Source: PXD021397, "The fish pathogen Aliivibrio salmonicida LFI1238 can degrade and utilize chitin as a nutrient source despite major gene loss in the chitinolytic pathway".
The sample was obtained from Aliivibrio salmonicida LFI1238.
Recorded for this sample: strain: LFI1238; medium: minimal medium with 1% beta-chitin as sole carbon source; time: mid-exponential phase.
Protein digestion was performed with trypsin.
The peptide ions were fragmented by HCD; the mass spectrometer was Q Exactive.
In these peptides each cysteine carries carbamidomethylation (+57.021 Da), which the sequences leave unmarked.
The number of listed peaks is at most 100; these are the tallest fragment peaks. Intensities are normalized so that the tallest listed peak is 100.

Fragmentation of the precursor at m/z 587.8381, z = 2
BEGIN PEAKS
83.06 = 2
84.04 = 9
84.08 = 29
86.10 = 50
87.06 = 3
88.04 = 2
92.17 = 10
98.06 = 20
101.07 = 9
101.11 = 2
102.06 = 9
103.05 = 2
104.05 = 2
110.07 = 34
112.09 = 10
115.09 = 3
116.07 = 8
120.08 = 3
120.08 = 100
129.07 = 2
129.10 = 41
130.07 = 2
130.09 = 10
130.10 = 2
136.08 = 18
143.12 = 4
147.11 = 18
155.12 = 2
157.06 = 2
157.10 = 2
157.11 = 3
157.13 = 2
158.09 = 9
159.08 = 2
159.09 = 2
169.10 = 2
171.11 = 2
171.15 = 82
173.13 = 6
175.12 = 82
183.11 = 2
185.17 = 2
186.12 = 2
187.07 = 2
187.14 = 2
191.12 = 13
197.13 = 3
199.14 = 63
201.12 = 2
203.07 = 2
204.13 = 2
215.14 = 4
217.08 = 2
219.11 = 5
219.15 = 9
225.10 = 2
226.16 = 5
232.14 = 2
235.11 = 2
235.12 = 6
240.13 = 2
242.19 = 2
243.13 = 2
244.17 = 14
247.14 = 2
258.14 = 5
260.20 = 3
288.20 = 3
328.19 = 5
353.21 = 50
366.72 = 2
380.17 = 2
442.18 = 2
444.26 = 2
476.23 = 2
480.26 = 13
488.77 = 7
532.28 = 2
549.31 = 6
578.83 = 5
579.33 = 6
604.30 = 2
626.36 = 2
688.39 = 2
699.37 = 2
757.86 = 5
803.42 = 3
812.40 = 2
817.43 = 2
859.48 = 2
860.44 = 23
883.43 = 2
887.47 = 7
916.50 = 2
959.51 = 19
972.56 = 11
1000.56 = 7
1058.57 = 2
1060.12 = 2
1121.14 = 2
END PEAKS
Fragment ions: y1 +R 175.12; y2 +I 288.20; y4 +NF 549.31; y5^2 +R 353.21; y8^2 +VGD 488.77; b2 +VV 199.14; b6 626.36; b8 +NF 887.47; b9 +I 1000.56; y1-H2O 157.11; y1-NH3 158.09; y4-NH3 532.28; y5-NH3 688.39; y6-NH3 803.42; y7-NH3 860.44; y8-NH3 959.51; y8-NH3^2 480.26; y9-NH3 1058.57; a2 171.15; a8 859.48; a9 972.56; precursor-H2O^2 578.83; precursor-NH3^2 579.33; internal VG-CO 129.10; internal VG 157.10; Imm-L/I 86.10; Imm-N 87.06; Imm-D 88.04; Imm-R-NH3 112.09; Imm-F 120.08
Likeliest peptide: VVVGDRNFIR 0.99
PTMs: none; Elemental formula: C52H87N17O14; Precursor error: -0.2 ppm; Bond coverage: 5 of 9; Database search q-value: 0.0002; Source protein: Acyl-[acyl-carrier-protein]--UDP-N-acetylglucosamine O-acyltransferase (lpxA, B6EJW8); Location: 84-93; Species: Aliivibrio salmonicida; Residues whose order the peaks leave open: V3-D5, N7-F8